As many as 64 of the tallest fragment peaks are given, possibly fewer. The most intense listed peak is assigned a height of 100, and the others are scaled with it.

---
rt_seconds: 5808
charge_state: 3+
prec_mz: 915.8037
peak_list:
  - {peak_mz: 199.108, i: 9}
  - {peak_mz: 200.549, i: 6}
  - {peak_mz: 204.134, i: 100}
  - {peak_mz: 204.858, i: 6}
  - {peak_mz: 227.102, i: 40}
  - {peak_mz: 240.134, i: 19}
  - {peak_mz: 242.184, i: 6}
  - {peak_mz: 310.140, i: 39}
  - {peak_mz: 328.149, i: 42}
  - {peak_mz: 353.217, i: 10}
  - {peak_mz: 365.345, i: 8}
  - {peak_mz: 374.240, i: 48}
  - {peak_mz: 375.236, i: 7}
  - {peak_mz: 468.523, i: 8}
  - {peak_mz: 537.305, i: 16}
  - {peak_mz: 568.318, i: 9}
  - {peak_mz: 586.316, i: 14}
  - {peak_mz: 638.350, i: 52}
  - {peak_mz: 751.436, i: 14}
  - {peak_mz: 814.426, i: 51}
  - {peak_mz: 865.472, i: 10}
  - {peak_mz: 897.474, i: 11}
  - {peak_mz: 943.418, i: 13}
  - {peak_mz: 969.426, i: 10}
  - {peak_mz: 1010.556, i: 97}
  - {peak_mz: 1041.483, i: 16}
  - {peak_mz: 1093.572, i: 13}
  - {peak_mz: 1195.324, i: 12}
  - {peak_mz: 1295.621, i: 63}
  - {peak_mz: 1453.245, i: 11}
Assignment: IKQTDIDPVPETLSDNNNLTYGIGK
Probability: 99%
PTMs: none | Formula: C119H193N31O43 | Precursor mass error: +0.9 ppm | Bonds covered: 12 of 24 | Organism: Helicobacter pylori
Fragment ions:
204.134,y2
1010.556,b9
1295.621,y12
638.350,y6
814.426,b7
374.240,y4
328.149,internal-PET
227.102,internal-PE
310.140,internal-PET-H2O
537.305,y5
586.316,b5
751.436,y7
1093.572,y10
353.217,b3-NH3
865.472,y8
568.318,b5-H2O
199.108,internal-PE-CO
242.184,b2

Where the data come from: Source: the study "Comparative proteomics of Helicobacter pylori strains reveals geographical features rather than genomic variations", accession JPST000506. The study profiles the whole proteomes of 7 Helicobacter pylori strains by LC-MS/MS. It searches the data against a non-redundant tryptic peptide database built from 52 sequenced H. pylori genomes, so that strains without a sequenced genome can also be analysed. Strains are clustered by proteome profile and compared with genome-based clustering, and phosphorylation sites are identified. Sample details: organism: Helicobacter pylori. Proteolysis was carried out with trypsin.